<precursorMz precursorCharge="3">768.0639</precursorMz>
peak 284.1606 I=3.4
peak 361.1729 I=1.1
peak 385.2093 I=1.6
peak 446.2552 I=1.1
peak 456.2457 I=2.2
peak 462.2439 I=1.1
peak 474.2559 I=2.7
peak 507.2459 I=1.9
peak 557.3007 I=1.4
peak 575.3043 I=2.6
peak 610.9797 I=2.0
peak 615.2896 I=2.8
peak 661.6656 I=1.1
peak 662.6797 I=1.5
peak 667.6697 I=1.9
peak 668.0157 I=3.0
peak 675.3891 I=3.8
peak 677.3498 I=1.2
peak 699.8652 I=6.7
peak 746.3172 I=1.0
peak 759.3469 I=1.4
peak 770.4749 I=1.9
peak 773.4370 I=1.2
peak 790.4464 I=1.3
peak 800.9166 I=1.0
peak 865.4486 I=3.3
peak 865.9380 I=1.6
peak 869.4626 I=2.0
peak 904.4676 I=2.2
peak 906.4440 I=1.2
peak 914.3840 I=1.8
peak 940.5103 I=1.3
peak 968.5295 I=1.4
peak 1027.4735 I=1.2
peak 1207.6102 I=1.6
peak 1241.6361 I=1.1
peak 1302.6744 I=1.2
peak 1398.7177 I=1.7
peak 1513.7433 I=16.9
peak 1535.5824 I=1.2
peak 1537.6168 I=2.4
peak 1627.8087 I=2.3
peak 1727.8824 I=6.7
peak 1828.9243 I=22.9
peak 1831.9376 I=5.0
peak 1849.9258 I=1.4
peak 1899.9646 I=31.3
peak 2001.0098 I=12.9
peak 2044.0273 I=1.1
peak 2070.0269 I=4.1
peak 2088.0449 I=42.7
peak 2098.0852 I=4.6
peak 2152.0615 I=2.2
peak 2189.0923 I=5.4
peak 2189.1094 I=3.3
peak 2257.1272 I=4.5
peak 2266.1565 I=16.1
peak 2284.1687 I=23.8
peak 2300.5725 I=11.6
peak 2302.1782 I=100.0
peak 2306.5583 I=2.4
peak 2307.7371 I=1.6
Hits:
1. LTSTATK(hib)DPEGFVGHPVNAFK	90%
Mods: hydroxyisobutyrylation on K7; Theoretical neutral mass: 2301.1641 Da; Share of listed intensity explained: 70%; Backbone bonds with an ion: 11 of 20; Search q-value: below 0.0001; Residues whose order the peaks leave open: P9-F12, G14-H15, P16-K21
Peak annotations:
675.3891 → y6
869.4626 → y8 +GH
968.5295 → y9 +V
1398.7177 → y13
699.8652 → y13^2+
1513.7433 → y14 +D
1727.8824 → y15 +K(hib)
1828.9243 → y16 +T
1899.9646 → y17 +A
2001.0098 → y18 +T
2088.0449 → y19 +S
2189.0923 → y20 +T
474.2559 → b5
575.3043 → b6 +T
904.4676 → b8 +K(hib)D
1627.8087 → b15
906.4440 → y16-NH3^2+
2070.0269 → y19-H2O
284.1606 → b3-H2O
385.2093 → b4-H2O
456.2457 → b5-H2O
557.3007 → b6-H2O
2302.1782 → precursor
361.1729 → internal-TSTA

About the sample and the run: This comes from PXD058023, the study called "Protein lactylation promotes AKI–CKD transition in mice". Taxonomy: Mus musculus. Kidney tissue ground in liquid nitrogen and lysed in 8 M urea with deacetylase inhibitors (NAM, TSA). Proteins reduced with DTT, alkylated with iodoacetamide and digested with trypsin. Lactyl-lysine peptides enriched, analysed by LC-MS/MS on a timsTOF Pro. Protein digestion was performed with trypsin. Analysis was carried out on timsTOF Pro. Peaks come from MaxQuant's processed lists, in which most multiply charged fragments are given as 1+.